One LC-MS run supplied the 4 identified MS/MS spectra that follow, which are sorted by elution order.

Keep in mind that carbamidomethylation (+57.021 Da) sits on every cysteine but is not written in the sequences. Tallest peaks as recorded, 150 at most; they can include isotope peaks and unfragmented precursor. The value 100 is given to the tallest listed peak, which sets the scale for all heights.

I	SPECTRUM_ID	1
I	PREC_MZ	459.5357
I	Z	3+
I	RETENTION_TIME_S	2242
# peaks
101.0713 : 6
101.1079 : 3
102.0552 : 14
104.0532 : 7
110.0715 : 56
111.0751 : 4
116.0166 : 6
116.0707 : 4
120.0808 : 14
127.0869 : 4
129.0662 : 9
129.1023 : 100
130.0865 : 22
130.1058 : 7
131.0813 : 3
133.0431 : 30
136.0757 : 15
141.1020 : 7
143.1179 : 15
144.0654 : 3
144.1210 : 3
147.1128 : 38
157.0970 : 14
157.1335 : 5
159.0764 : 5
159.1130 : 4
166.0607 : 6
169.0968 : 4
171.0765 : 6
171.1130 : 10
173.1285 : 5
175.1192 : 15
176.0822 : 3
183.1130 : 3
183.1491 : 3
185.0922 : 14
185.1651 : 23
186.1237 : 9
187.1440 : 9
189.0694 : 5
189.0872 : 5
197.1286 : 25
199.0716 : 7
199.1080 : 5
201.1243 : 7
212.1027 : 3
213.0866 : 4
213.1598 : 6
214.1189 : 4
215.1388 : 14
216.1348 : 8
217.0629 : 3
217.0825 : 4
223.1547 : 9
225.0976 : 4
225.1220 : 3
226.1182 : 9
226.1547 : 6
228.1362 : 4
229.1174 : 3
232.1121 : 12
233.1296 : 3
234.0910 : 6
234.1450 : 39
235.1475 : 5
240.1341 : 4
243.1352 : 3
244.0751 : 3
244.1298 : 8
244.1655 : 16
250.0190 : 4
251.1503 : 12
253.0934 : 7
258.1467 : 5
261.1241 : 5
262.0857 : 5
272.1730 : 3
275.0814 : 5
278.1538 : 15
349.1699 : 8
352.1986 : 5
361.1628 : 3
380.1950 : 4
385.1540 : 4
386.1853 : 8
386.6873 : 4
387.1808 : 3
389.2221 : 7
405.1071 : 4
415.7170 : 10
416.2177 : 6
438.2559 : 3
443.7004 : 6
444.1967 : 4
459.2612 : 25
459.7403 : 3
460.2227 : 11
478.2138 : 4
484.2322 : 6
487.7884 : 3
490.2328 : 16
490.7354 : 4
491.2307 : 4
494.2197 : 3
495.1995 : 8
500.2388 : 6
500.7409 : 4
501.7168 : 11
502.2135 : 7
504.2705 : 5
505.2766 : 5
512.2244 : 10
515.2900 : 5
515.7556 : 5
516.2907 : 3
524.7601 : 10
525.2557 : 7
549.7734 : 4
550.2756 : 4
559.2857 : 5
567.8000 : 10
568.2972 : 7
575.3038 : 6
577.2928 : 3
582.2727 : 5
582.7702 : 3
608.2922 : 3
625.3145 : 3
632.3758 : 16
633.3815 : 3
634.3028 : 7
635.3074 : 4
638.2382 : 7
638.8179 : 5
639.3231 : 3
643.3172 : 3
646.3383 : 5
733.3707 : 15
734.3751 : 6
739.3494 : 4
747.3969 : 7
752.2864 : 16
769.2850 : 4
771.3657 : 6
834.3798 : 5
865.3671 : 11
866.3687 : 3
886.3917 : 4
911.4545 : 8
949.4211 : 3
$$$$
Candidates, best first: {"CTIHLNCEDSK": "high, 99%"}
Modifications: only the fixed ones; Intensity explained: 35%; Backbone bonds with an ion: 9 of 10
Peak annotations: 129.10 y1-H2O, 110.07 imm(H), 234.15 y2, 147.11 y1, 133.04 a1, 130.09 y1-NH3, 752.29 y6, 102.06 imm(E), 501.72 y8 2+, 865.37 y7, 512.22 b4, 216.13 y2-H2O, 349.17 y3, 130.11 y1-H2O isotope, 638.24 y5, 502.21 y8 2+ isotope, 234.09 a2, 484.23 a4, 235.15 y2 isotope, 352.20 int(TIH), 262.09 b2, 405.11 int(CED), 739.35 b6, 478.21 y4, 111.08 imm(H) isotope, 244.08 b2-H2O, 625.31 b5, 866.37 y7 isotope, 494.22 b4-H2O, 101.11 imm(K)

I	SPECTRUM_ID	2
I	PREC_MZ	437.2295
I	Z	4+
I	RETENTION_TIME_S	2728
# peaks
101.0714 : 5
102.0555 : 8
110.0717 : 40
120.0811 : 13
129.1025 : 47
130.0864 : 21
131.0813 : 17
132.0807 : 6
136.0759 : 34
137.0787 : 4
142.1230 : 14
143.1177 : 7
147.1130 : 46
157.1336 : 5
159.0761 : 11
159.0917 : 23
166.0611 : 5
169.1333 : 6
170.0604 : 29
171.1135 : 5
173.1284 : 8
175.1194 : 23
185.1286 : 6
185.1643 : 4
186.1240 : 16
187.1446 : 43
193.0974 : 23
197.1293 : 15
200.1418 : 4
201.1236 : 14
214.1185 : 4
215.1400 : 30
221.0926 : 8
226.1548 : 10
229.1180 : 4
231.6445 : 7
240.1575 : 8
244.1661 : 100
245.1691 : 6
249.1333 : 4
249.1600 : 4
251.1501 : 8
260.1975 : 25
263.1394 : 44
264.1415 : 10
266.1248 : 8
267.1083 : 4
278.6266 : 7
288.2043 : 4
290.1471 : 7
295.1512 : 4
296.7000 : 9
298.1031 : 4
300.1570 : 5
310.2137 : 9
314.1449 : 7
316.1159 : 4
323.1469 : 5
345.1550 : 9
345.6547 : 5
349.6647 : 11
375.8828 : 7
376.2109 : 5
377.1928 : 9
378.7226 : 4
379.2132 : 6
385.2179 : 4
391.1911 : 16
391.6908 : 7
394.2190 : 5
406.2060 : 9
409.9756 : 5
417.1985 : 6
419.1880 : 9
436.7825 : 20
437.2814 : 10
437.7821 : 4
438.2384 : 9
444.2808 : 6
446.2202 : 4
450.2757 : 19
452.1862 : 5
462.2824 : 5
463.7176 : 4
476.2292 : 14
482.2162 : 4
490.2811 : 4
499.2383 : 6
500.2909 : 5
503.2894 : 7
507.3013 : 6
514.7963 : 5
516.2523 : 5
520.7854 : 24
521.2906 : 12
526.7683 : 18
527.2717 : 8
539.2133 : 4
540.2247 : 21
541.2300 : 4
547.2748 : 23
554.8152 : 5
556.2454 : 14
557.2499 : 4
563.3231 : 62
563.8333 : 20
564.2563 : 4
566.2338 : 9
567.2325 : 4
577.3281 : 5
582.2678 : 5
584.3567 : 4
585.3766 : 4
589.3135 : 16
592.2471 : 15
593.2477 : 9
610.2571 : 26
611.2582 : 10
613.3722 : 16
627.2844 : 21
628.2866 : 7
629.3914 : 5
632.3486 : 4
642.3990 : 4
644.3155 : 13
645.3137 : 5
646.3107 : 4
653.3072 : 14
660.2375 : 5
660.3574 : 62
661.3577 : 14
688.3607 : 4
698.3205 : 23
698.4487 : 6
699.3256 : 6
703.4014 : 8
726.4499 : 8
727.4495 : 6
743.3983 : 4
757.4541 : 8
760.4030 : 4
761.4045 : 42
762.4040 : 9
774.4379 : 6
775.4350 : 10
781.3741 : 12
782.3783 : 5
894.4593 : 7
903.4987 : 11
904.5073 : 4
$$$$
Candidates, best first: {"KHQLLEADIAAHEDR": "high, 99%"}
Modifications: none; Intensity explained: 16%; Backbone bonds with an ion: 11 of 14
Peak annotations: 110.07 imm(H), 610.26 y5-NH3, 175.12 y1, 698.32 y6, 627.28 y5, 556.25 y4, 349.66 y6 2+, 611.26 y5-NH3 isotope, 419.19 y3, 406.21 y7 2+, 377.19 b3-NH3, 102.06 imm(E), 290.15 y2, 278.63 y4 2+, 628.29 y5 isotope, 314.14 y5 2+, 699.33 y6 isotope, 132.08 b3 3+, 507.30 b4, 499.24 y9 2+, 376.21 b3-H2O, 394.22 b3, 101.07 imm(Q), 490.28 b4-NH3, 249.13 b2-NH3, 463.72 y8 2+, 557.25 y4 isotope

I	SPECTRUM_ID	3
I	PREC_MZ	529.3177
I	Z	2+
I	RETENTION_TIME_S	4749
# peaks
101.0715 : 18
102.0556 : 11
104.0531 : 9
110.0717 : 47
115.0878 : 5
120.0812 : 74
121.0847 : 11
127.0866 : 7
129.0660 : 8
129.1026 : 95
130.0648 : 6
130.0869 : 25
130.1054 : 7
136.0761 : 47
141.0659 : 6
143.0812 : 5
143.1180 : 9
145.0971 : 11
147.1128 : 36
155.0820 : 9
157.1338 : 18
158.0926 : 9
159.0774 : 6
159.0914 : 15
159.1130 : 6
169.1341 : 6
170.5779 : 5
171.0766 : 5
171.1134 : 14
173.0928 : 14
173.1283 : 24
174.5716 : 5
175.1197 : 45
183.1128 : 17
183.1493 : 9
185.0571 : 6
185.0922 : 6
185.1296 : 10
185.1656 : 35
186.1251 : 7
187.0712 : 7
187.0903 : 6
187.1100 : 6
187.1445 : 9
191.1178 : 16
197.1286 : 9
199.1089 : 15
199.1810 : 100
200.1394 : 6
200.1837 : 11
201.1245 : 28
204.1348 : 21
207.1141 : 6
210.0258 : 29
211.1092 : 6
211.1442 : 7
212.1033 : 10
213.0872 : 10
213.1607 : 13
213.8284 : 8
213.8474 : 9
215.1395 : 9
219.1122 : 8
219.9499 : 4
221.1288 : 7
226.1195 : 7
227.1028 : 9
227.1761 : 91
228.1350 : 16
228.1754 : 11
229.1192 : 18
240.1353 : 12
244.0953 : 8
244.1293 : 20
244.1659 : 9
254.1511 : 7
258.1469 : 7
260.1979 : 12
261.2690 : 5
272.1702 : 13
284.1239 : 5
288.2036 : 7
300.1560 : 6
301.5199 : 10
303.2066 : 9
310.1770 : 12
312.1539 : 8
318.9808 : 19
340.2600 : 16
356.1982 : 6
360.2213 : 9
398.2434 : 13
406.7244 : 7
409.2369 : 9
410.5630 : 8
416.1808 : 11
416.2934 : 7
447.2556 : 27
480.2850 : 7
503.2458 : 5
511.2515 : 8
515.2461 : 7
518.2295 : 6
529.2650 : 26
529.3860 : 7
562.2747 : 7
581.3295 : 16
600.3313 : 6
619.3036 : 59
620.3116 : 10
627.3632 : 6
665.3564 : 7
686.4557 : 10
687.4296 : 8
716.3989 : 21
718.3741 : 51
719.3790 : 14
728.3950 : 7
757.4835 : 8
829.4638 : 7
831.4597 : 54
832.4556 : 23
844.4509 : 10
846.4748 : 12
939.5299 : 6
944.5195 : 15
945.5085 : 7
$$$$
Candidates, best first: {"ILLVGDSGVGK": "high, 99%"}
Modifications: none; Intensity explained: 36%; Backbone bonds with an ion: 8 of 10
Peak annotations: 199.18 a2, 129.10 y1-H2O, 227.18 b2, 619.30 y7, 831.46 y9, 718.37 y8, 147.11 y1, 447.26 y5, 130.09 y1-NH3, 832.46 y9 isotope, 204.13 y2, 244.13 int(SGV), 340.26 b3, 719.38 y8 isotope, 200.18 a2 isotope, 620.31 y7 isotope, 303.21 y3, 360.22 y4, 130.11 y1-H2O isotope, 186.13 y2-H2O, 226.12 int(SGV-H2O), 187.11 y2-NH3

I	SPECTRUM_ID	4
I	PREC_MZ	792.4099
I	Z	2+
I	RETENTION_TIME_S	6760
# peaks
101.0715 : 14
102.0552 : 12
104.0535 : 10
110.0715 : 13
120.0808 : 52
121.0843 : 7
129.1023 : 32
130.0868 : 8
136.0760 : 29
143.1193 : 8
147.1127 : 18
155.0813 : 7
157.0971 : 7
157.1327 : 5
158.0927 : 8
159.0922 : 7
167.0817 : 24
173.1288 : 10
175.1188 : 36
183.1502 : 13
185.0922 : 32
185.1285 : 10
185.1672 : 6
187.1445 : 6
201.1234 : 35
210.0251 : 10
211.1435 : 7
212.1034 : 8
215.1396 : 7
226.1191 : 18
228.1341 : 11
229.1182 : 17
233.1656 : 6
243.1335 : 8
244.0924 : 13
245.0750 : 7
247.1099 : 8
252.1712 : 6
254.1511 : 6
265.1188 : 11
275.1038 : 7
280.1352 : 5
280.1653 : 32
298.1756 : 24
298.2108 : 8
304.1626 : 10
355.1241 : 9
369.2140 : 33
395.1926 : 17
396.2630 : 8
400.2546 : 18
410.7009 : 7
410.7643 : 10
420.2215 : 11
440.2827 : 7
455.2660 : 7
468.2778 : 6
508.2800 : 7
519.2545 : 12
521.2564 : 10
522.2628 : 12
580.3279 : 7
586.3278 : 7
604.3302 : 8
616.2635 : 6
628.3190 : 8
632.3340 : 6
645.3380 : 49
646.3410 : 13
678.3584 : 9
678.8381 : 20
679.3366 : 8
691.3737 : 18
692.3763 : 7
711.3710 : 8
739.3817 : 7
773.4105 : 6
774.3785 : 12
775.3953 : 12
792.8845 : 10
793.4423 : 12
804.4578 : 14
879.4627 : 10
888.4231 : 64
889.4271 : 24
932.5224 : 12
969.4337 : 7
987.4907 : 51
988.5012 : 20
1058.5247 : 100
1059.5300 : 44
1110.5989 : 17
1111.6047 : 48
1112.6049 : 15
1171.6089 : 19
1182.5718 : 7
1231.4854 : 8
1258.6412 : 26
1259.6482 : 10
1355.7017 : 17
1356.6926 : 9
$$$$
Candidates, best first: {"DLPSIAVNEPMIER": "high, 99%"}
Modifications: none; Intensity explained: 44%; Backbone bonds with an ion: 10 of 13
Peak annotations: 1058.52 y9, 888.42 y7, 987.49 y8, 645.34 y5, 1059.53 y9 isotope, 175.12 y1, 201.12 a2, 369.21 int(PSIA), 1258.64 y11, 298.18 a3, 889.43 y7 isotope, 988.50 y8 isotope, 1171.61 y10, 395.19 b4-H2O, 1355.70 y12, 229.12 b2, 646.34 y5 isotope, 102.06 imm(E), 774.38 y6, 521.26 y9-NH3 2+, 1259.65 y11 isotope, 304.16 y2, 104.05 imm(M), 678.36 y12 2+, 158.09 y1-NH3, 628.32 y5-NH3, 508.28 b5-H2O, 468.28 int(PSIAV)

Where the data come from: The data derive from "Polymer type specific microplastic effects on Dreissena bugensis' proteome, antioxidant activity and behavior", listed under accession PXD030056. Organism: Dreissena rostriformis bugensis. Digestive gland lysed in urea/thiourea/CHAPS buffer, sonicated, reduced, alkylated and trypsin-digested in solution; nano-LC on PepMap C18 (50 cm) with 170 min gradient; Q Exactive HF-X data-dependent acquisition, top 15. Conditions of this sample: material: digestive gland. Digest: trypsin. Note that the instrument was Q Exactive HF-X.